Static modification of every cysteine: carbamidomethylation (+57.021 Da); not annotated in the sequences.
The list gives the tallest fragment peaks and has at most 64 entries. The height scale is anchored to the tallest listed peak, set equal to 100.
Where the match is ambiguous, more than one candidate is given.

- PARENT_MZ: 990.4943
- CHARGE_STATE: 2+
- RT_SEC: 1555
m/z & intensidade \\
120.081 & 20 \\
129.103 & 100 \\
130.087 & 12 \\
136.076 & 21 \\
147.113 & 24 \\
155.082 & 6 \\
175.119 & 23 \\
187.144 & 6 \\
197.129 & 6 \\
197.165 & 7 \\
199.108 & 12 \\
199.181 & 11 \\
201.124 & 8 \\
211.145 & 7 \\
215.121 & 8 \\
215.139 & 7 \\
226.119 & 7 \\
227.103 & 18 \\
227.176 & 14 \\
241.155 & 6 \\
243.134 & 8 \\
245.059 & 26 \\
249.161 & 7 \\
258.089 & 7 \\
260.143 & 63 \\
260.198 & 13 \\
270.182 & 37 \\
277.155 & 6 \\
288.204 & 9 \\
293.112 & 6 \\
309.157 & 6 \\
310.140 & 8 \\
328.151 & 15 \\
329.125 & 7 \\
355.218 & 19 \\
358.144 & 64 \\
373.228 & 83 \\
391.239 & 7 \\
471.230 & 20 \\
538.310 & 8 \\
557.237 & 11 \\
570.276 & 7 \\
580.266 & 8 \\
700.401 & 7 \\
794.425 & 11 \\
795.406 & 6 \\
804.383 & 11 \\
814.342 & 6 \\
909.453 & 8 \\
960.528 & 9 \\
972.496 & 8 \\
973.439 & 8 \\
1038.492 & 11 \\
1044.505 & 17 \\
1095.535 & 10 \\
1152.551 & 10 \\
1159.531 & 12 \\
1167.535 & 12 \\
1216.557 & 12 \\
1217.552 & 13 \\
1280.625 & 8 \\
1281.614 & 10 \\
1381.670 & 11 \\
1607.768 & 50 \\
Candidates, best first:
1. MKIPETLEEDQQFMLK - 99%
Modified residues: none | Calculated mass: 1978.9744 Da | Mass error: -0.2 ppm | Explained intensity: 49% | Taxon: Homo sapiens | Precursor neutral mass: 1978.974 Da
Ion assignments:
120.08 F immonium
129.10 y1-H2O
130.09 y1-NH3
147.11 y1
260.14 b2
260.20 y2
310.14 int. PET-H2O
328.15 int. PET
355.22 b3-H2O
373.23 b3
391.24 y3
538.31 y4
570.28 int. PETLE
794.43 y6
804.38 y13^2
909.45 y7
1038.49 y8
1167.54 y9
1280.63 y10
1381.67 y11
1607.77 y13

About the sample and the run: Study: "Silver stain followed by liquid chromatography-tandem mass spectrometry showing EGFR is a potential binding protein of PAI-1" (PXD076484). The sample was sourced from Homo sapiens. Experimental condition: strain: Panc-1; material: pancreatic ductal adenocarcinoma cells; treatment: pull-down with bait Flag-PAI-1; extract: anti-Flag immunoprecipitate. Cleaved with trypsin. Fragmentation by HCD; spectra measured on Q Exactive Plus.